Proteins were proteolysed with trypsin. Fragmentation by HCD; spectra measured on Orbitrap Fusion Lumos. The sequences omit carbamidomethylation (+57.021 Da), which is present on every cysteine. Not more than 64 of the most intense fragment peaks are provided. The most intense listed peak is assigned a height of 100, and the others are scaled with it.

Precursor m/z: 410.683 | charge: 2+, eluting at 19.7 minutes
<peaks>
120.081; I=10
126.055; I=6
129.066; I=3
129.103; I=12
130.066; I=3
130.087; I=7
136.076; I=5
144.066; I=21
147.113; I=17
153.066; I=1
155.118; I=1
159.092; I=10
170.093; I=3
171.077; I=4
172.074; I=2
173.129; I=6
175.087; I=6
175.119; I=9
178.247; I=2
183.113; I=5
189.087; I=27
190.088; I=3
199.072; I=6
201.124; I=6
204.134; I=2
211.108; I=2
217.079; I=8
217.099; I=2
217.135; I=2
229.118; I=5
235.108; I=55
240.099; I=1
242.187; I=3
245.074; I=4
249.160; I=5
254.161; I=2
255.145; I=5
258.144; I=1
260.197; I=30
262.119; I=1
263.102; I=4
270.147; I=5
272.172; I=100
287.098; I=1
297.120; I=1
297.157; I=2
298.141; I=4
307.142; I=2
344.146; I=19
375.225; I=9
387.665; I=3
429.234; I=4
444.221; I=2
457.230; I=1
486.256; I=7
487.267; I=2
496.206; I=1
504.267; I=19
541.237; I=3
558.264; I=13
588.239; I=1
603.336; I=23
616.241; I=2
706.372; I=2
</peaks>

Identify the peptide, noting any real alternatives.
1. DFNGDPR (very strong)

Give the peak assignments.
ion	m/z
imm. F	120.081
y1	175.119
a2	235.108
y2-H2O	254.161
y2-NH3	255.145
b2	263.102
y2	272.172
NGD internal	287.098
y4	444.221
y5-NH3	541.237
y5	558.264

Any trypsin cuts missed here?
Count: 0.